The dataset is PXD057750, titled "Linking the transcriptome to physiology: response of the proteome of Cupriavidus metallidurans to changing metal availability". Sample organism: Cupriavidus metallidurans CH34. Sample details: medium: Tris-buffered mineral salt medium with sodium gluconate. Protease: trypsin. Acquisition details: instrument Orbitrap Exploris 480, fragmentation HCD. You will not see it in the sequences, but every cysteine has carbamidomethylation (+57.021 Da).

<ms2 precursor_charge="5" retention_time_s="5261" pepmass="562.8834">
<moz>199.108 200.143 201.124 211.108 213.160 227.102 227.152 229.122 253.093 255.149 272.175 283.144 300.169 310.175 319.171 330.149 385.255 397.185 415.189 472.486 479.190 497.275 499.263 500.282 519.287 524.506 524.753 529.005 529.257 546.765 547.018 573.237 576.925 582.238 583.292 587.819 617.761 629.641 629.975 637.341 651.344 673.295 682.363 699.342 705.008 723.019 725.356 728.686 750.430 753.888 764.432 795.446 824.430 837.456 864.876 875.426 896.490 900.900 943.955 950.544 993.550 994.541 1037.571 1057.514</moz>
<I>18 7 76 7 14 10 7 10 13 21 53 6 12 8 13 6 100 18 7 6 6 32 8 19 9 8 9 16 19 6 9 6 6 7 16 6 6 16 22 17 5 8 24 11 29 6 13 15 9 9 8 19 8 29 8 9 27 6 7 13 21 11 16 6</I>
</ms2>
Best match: EVWIVAPEHDQSGTSHSISLHDPLR (confidence 99%)
Chemical formula: C123H188N36O40
Monoisotopic mass: 2809.3784 Da
Error: +0.8 ppm
Explained intensity: 63%
Protein match: 5'-nucleotidase SurE (surE, Q1LG39)
Measured neutral mass: 2809.381 Da
Stretches of unproven order: E1-V2, W3-V5, D10-Q11, S12-S15, P23-R25
What each peak is: 385.26 y3, 201.12 a2, 272.18 WI-CO internal, 837.46 y7, 705.01 y19^3, 629.98 y17^3+i, 795.45 b7, 500.28 y4, 397.19 b3-H2O, 199.11 PE-CO internal, 637.34 y5, 629.64 y17^3, 1037.57 y9, 728.69 y20^3, 213.16 IV internal, 725.36 b20^3, 950.54 y8, 253.09 HD internal, 319.17 y5^2, 300.17 WI internal, 227.10 PE internal, 229.12 b2, 750.43 y6, 519.29 y9^2, 753.89 y14^2, 875.43 y16^2, 943.96 y17^2, 211.11 b2-H2O, 479.19 PEHD internal, 587.82 y10^2
Likely co-fragmented peptide: MPTLVAMAYK (2+, m/z 562.80): 310.18 y2, 330.15 b3, 583.29 y5, 682.36 y6, 896.49 y8, 993.55 y9